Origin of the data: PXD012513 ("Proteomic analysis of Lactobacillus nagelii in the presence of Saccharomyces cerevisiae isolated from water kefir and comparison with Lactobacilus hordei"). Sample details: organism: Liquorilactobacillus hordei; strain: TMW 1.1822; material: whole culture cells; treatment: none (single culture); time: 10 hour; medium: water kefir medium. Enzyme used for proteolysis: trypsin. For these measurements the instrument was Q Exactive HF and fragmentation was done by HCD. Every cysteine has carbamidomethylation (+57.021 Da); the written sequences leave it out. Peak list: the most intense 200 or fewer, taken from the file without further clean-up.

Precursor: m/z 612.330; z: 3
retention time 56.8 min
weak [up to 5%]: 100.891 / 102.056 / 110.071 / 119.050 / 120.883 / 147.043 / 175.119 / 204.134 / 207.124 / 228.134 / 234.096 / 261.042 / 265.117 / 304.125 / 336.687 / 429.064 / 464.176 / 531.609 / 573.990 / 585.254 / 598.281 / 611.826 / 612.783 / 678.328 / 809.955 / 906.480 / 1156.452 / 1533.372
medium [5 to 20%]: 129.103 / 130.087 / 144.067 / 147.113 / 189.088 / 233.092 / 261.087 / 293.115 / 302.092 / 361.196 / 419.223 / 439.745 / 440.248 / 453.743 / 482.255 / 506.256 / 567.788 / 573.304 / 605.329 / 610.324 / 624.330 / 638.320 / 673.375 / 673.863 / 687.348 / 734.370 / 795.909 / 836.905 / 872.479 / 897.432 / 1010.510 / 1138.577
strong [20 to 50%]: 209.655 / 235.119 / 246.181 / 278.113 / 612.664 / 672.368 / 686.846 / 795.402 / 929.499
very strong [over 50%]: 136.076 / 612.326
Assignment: DTSLRVPHGGGGIVQDVK
Match confidence: firm
Alternatives: none in contention
Molecular formula: C78H131N25O26; Share of listed intensity explained: 41%; Cleavages seen: 11 of 17; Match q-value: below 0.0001; Measured neutral mass: 1833.968 Da
Labelled peaks: 110.071 -> immonium H, 129.103 -> y1-H2O, 130.087 -> y1-NH3, 147.113 -> y1, 189.088 -> a2, 228.134 -> int. GGI, 246.181 -> y2, 336.687 -> b6++, 453.743 -> b8++, 482.255 -> b9++, 567.788 -> b12++, 573.304 -> b5, 573.990 -> y17+++, 612.326 -> precursor+++, 612.664 -> precursor+++ M+1, 624.330 -> b13++, 672.368 -> b6, 673.375 -> b6 M+1, 673.863 -> b14++, 795.402 -> b16++, 795.909 -> b16++ M+1, 809.955 -> y16++, 872.479 -> y9, 906.480 -> b8, 929.499 -> y10
Another precursor seems to contribute: YNADPHQLYEVSGSAGK [z=3] - 204.134 -> y2, 278.113 -> b2, 419.223 -> y5, 464.176 -> b4, 506.256 -> y6, 605.329 -> y7, 734.370 -> y8, 897.432 -> y9, 1010.510 -> y10, 1138.577 -> y11